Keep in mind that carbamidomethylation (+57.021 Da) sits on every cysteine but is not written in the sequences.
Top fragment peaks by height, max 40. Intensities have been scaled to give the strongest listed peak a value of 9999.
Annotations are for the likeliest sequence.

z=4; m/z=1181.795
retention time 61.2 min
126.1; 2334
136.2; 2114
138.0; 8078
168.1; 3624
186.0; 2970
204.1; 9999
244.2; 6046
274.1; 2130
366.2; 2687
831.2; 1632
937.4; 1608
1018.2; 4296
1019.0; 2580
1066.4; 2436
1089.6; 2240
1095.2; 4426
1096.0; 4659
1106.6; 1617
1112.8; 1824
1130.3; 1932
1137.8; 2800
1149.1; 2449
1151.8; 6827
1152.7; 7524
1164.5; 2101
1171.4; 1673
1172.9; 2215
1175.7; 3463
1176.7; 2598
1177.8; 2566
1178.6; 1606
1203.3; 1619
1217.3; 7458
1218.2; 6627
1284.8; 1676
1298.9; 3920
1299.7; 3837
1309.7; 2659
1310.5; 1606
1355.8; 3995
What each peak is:
1217.3,b21^2+
1151.8,b20^2+
244.2,y2
1355.8,b23^2+
1298.9,b33^3+ or b22^2+
136.2,imm(Y)
831.2,b14^2+
937.4,b16^2+
Possible peptides:
  TN(deam)TFRPTMPEEVTRPNYPGIMYLQSDFDLGCTCDDKVEPK as its M+1 isotope [50%]
  TN(deam)TFRPTMPEEVTRPN(deam)YPGIMYLQSDFDLGCTCDDKVEPK [20%]
  TNTFRPTMPEEVTRPN(deam)YPGIMYLQSDFDLGCTCDDKVEPK as its M+1 isotope [10%]
Either deamidation, or the instrument picked a heavier isotope.
From protein: Autotaxin (ENPP2, Q13822) | Position in protein: 537-576 | Measured neutral mass: 4723.151 Da (M+1 peak)

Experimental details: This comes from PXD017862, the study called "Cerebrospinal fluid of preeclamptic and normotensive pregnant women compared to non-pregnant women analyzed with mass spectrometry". The biological source of the sample is Homo sapiens. Sample conditions: material: cerebrospinal fluid; clinical group: non-pregnant. Digestion protease: trypsin. MS instrument: Orbitrap Fusion Lumos | fragmentation: HCD. Fragment m/z values are accurate only to about 0.5.